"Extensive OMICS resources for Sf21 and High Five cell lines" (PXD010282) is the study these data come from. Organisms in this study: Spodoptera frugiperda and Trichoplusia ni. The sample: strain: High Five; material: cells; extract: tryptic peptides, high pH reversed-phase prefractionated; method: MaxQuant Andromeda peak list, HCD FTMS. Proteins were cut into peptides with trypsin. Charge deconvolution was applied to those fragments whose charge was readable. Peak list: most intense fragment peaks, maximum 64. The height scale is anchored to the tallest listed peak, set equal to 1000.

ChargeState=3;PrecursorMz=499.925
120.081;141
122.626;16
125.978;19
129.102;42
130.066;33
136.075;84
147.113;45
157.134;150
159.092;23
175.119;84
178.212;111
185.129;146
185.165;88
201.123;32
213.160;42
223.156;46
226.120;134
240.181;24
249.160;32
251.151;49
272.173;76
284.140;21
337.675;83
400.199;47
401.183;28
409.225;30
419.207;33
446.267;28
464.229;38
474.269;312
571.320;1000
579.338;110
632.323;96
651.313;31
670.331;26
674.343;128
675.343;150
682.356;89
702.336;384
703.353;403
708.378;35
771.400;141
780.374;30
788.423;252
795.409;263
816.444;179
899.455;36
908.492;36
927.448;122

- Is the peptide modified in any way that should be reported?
  No, there is none to report.

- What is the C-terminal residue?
  Residue: arginine (R).

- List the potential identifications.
  FDRPWPQPPTTR
Match confidence: 99%

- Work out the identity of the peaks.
  175.119 = y1, 474.269 = y4, 571.320 = y5, 419.207 = b3, 702.336 = b5, 400.199 = b6++, 927.448 = b7, 464.229 = b7++, 682.356 = y6-NH3, 674.343 = a5, 899.455 = a7, 226.120 = int(PQ), 284.140 = int(PW), 703.353 = int(PWPQPP), 120.081 = immonium F, 159.092 = immonium W

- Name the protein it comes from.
  Heterogeneous nuclear ribonucleoprotein U-like protein 1 (LOC113505054, A0A7E5WSU1, Trichoplusia ni), residues 1075 to 1086.